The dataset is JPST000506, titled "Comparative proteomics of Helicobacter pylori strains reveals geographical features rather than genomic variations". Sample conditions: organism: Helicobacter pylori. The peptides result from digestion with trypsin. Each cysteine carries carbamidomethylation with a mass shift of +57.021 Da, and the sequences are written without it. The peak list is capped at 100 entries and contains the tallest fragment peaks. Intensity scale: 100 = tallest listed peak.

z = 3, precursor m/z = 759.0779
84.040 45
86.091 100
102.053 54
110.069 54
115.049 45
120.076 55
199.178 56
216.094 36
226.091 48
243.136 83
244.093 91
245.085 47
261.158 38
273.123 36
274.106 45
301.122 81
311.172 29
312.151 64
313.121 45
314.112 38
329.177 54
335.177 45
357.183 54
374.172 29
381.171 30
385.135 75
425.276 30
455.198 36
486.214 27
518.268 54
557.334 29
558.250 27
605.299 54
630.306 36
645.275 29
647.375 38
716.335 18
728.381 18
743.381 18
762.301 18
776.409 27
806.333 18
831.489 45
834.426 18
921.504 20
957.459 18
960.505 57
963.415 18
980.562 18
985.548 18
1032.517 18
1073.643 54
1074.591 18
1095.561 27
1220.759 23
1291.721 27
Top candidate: GGEILIAQSDAFLELISHYAK (0.90)
Mods: none | Formula: C104H163N25O32 | Calculated monoisotopic mass: 2274.1896 Da | Matched intensity: 26%
Peaks accounted for: [(244.093, "b3"), (960.505, "y8"), (357.183, "b4"), (605.299, "y5"), (102.053, "imm E"), (110.069, "imm H"), (518.268, "y4"), (115.049, "b2"), (831.489, "y7"), (216.094, "a3"), (1291.721, "y11")]